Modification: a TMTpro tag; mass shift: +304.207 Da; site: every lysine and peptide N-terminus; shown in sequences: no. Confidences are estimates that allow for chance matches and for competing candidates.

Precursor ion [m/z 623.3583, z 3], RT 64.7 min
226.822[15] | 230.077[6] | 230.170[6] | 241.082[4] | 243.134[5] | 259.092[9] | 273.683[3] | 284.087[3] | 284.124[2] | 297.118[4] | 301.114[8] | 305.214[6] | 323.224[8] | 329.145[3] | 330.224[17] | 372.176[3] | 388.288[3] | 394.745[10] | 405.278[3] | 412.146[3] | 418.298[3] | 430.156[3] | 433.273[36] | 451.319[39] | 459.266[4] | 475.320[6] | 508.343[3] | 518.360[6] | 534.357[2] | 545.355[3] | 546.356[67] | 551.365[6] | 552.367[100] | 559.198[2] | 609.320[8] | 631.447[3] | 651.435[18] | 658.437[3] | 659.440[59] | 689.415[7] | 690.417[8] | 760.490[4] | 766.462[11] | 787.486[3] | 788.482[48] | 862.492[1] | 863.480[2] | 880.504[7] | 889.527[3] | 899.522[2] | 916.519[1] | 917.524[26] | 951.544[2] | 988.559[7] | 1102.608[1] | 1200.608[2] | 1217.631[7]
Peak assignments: 451.319: y1; 552.367: y2; 651.435: y3; 766.462: y4; 880.504: y5; 951.544: y6; 433.273: b1; 546.356: b2; 659.440: b3; 788.482: b4; 917.524: b5; 988.559: b6; 1102.608: b7; 1217.631: b8; 534.357: y2-H2O; 862.492: y5-H2O; 863.480: y5-NH3; 899.522: b5-H2O; 1200.608: b8-NH3; 405.278: a1; 518.360: a2; 631.447: a3; 760.490: a4; 889.527: a5; 230.077: internal ND; 241.082: internal EE-H2O; 243.134: internal LE; 259.092: internal EE; 301.114: internal AND; 329.145: internal NDV; 372.176: internal LEE; 430.156: internal EAND; 305.214: whole tag
Potential peptides:
* QILEEANDVTK [very high]
Elemental formula: C69[13C]14H140N16[15N]4O27 | Precursor error: -0.9 ppm | Share of listed intensity explained: 79% | Bond coverage: 10 of 10 | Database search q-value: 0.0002 | Protein: ATP synthase subunit b (atpF, Q6MGM3) | Position in protein: 117-127 | Taxon: Bdellovibrio bacteriovorus | Precursor neutral mass: 1867.053 Da

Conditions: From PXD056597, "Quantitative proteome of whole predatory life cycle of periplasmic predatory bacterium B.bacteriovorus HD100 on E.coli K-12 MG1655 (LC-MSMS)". organism=Bdellovibrio bacteriovorus HD100. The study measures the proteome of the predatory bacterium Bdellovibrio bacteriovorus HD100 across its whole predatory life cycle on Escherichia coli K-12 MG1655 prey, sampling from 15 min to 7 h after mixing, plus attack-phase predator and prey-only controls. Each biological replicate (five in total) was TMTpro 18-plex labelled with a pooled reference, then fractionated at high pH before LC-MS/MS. Experimental condition: strain: HD100 and K-12 MG1655; material: cell pellet; genotype: wild type; medium: Ca/HEPES buffer. Proteins were cut into peptides with trypsin. The spectra were recorded on Orbitrap Fusion Lumos.